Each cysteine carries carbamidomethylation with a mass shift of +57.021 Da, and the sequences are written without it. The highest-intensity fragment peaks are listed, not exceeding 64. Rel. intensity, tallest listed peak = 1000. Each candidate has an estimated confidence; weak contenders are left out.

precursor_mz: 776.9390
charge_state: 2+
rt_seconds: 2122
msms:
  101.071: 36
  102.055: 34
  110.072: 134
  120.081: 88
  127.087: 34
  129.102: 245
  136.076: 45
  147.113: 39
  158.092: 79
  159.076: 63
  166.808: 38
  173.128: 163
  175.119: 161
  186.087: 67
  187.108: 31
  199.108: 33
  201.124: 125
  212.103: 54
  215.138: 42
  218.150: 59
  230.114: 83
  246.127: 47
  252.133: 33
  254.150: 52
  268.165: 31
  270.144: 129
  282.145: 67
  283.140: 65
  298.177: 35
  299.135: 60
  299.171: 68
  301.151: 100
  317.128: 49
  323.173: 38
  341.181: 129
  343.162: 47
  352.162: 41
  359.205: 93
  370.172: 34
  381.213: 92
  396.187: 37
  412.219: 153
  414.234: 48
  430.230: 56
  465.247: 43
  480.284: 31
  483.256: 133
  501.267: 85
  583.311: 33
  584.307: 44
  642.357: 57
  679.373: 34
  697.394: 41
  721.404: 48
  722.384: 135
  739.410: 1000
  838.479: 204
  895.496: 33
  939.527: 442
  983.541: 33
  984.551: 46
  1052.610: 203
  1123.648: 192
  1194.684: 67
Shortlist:
1. SLSAAAITVPPSVPSR, 0.99
Modifications: none; Elemental formula: C68H117N19O22; Mass error: +0.9 ppm; Intensity explained: 70%; Bonds covered: 9 of 15; Protein match: Protein diaphanous homolog 1 (DIAPH1, O60610); Neutral mass: 1551.863 Da
Fragment assignments:
| m/z | ion |
|---|---|
| 175.119 | y1 |
| 359.205 | y3 |
| 642.357 | y6 |
| 739.410 | y7 |
| 838.479 | y8 |
| 939.527 | y9 |
| 1052.610 | y10 |
| 1123.648 | y11 |
| 201.124 | b2 |
| 430.230 | b5 |
| 501.267 | b6 |
| 1194.684 | b13 |
| 158.092 | y1-NH3 |
| 721.404 | y7-H2O |
| 722.384 | y7-NH3 |
| 270.144 | b3-H2O |
| 341.181 | b4-H2O |
| 412.219 | b5-H2O |
| 483.256 | b6-H2O |
| 697.394 | b8-H2O |
| 173.128 | a2 |
| 159.076 | internal SA |
| 187.108 | internal SV |
| 212.103 | internal SAA-H2O |
| 215.138 | internal IT |
| 230.114 | internal SAA |
| 282.145 | internal PPS |
| 298.177 | internal TVP |
| 301.151 | internal SAAA |
| 381.213 | internal VPPS |

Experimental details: The sample material stems from Homo sapiens. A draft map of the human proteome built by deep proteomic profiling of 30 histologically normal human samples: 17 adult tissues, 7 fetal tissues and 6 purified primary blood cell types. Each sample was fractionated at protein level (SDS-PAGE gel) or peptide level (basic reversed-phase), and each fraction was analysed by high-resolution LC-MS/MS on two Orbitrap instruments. Conditions of this sample: clinical group: histologically normal; time: adult; material: monocytes; extract: basic reversed-phase peptide fractionation; method: basic reversed-phase fractionation, LTQ Orbitrap Velos; fraction: 21. Fragmentation = HCD.